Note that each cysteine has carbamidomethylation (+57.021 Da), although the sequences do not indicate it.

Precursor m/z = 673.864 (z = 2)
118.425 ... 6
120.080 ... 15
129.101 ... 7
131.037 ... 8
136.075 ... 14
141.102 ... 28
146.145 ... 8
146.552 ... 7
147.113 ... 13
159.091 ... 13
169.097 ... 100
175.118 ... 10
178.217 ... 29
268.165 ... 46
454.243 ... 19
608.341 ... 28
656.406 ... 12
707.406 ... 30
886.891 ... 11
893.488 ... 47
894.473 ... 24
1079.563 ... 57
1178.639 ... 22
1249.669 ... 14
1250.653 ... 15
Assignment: PAVWWVSQFVK (99%)
Modified residues: none | Chemical formula: C68H95N15O14 | Monoisotopic mass: 1345.7183 Da | Share of listed intensity explained: 75% | Bond coverage: 7 of 10 | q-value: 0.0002 | Peptide ends: one end was not made by the enzyme | Order taken from the database: S7-V10
Explained peaks: y1 = 147.113, y5 = 608.341, y6 = 707.406, y7 = 893.488, y8 = 1079.563, y9 = 1178.639, y10 = 1249.669, b2 = 169.097, b3 = 268.165, b4 = 454.243, y1-H2O = 129.101, a2 = 141.102, imm(F) = 120.080, imm(W) = 159.091

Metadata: Source species: Homo sapiens. Sample details: material: retinal pigment epithelium, organelle-enriched fraction; clinical group: no AMD (Minnesota Grading System stage 1). Digestion enzyme: trypsin. Tandem mass spectra were obtained on Orbitrap Fusion Lumos.